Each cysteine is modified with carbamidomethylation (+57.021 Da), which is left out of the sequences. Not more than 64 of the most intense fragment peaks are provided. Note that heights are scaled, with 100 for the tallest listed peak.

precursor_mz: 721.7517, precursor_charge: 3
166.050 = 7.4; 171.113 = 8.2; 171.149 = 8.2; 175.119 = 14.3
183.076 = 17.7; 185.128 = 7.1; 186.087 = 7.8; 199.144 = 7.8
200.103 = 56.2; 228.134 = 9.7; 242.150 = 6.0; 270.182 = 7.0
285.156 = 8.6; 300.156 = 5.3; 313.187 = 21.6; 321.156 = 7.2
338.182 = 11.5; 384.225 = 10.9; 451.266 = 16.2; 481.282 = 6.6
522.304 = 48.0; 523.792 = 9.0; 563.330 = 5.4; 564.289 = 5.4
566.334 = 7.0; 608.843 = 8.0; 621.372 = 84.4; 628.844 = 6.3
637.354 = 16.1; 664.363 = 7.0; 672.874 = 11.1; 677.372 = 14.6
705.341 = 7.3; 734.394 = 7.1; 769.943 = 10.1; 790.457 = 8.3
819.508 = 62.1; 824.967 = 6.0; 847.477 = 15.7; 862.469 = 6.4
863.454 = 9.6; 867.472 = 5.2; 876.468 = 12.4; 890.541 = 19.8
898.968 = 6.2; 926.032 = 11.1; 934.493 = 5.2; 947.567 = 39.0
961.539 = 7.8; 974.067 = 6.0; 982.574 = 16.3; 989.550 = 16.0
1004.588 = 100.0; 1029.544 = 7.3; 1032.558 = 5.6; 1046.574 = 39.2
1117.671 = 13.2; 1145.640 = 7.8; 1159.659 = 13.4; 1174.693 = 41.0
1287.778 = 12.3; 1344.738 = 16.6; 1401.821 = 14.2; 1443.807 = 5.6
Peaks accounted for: 175.119 y1 +R, 338.182 y2 +Y, 451.266 y3 +L, 522.304 y4 +A, 621.372 y5 +V, 819.508 y7 +VV, 890.541 y8 +A, 947.567 y9 +G, 1004.588 y10 +G, 1117.671 y11 +L, 1174.693 y12 +G, 1287.778 y13 +L, 1401.821 y14 +N, 769.943 y15^2 +H, 926.032 y18^2 +ALQ, 982.574 y19^2 +L, 200.103 b2 +AQ, 313.187 b3 +L, 384.225 b4 +A, 876.468 b8, 989.550 b9 +L, 1046.574 b10 +G, 523.792 b10^2, 1159.659 b11 +L, 608.843 b12^2 +G, 637.354 b13^2 +G, 1344.738 b14 +A, 672.874 b14^2, 1443.807 b15 +V, 321.156 y2-NH3, 974.067 y19-NH3^2, 183.076 b2-NH3, 1029.544 b10-NH3, 628.844 b13-NH3^2, 664.363 b14-NH3^2, 171.113 int LG, 171.149 int VV-CO, 185.128 int LA, 186.087 int GGA, 199.144 int VV, 228.134 int NL, 242.150 int QL, 270.182 int AVV, 285.156 int NLG
Interpretation: AQLALQHNLGLGGAVVVALYR, probability 99%
Calculated mass: 2162.2324 Da
Share of listed intensity explained: 85%
Cleavages seen: 18 of 20
Precursor neutral mass: 2162.233 Da
Peptide ends: one end was not made by the enzyme
Order not fixed by the main ion series: A1-Q2, L5-Q6

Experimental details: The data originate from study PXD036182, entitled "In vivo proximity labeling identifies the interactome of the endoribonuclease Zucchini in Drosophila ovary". The sample originates from Drosophila melanogaster. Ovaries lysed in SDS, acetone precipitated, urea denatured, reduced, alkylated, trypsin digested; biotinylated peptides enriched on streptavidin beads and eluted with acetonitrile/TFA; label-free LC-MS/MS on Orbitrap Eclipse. The peptides result from digestion with trypsin. Measured on Orbitrap Eclipse (HCD).